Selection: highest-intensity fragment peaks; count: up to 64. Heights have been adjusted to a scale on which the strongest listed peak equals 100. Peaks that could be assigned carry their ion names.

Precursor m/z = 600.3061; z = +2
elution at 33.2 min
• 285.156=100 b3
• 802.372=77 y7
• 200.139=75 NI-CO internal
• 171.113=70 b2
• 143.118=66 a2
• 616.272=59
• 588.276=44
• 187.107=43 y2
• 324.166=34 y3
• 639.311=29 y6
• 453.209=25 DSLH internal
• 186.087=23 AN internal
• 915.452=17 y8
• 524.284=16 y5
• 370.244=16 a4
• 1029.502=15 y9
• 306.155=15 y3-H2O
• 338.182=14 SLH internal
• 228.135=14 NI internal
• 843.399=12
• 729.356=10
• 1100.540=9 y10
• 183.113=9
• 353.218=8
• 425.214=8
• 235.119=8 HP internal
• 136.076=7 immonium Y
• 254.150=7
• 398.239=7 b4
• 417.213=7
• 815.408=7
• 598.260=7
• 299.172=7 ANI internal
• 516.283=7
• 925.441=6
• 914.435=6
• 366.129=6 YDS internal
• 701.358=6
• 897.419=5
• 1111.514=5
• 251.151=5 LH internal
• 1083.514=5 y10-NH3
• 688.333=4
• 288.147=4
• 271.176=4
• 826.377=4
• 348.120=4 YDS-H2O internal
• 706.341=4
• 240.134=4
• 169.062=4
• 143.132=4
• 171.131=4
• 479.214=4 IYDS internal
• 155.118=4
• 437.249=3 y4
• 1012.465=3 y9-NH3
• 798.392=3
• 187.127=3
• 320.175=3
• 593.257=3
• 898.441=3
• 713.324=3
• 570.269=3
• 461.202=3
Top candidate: VANIYDSLHPA
Estimated confidence: 99%
Modifications: none
Formula: C54H82N14O17
Calculated mass: 1198.5982 Da
Precursor error: -0.5 ppm
Share of listed intensity explained: 72%
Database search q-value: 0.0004
Protein: Phosphoenolpyruvate-dependent phosphotransferase system (ptsP, P37177)
Protein positions: 636-646
Species: Escherichia coli
Specificity: one end was not made by the enzyme

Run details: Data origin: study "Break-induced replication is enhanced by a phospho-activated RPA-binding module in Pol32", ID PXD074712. Organisms in this study: Escherichia coli and Saccharomyces cerevisiae. The sample: material: recombinant Trx-Pol32 RBM (aa 248-264) fusion protein expressed in E. coli; treatment: in vitro kinase reaction with TAP-tagged Cka2. Proteins were cut into peptides with trypsin. Instrument: Orbitrap Exploris 480; fragmentation: HCD.